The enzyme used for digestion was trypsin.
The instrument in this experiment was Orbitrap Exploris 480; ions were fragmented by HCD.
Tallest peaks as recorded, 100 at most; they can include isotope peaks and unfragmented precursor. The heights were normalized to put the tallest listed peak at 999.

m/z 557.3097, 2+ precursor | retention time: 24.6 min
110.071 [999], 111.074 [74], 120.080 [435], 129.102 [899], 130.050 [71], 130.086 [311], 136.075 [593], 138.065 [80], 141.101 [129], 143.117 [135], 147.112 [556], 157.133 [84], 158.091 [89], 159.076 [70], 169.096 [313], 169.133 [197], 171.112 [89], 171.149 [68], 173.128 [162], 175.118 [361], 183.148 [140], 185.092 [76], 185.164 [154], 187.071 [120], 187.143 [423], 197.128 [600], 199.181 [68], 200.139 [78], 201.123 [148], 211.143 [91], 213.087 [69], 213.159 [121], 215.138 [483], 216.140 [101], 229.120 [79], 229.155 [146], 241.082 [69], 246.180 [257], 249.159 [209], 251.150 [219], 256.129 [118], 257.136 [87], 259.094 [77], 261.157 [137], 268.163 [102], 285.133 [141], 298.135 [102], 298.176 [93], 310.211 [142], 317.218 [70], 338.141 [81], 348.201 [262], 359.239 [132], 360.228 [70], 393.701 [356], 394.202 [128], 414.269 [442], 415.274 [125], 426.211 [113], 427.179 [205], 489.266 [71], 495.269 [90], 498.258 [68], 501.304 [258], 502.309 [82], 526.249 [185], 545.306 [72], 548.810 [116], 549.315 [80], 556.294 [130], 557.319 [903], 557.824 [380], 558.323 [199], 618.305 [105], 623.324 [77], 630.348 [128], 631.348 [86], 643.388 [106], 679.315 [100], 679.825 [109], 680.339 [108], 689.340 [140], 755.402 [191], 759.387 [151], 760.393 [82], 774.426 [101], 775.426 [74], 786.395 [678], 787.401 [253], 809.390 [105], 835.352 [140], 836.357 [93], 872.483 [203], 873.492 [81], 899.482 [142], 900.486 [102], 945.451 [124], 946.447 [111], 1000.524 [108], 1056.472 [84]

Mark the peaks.
y1 +K = 147.112, y2 +N = 261.157, y3 +V = 360.228, y4 +E = 489.266, y5 +E = 618.305, y6 +A = 689.340, y7 +P = 786.395, y7++ = 393.701, y8 +L = 899.482, y9 +T = 1000.524, b2 +IT = 215.138, y1-H2O = 129.102, y1-NH3 = 130.086, b2-H2O = 197.128, b3-H2O = 310.211, a2 = 187.143, internal-PAEE = 427.179, internal-PAEEV = 526.249, b2 13C = 216.140, y7++ 13C = 394.202, y7 13C = 787.401, y8 13C = 900.486

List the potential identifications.
ITLPAEEVNK (0.99)
Probably mixed in: VPLHFQGEEESPAVK (3+), giving y2 = 246.180, y3 = 317.218, y4 = 414.269, y5 = 501.304, y7 = 759.387, y9 = 945.451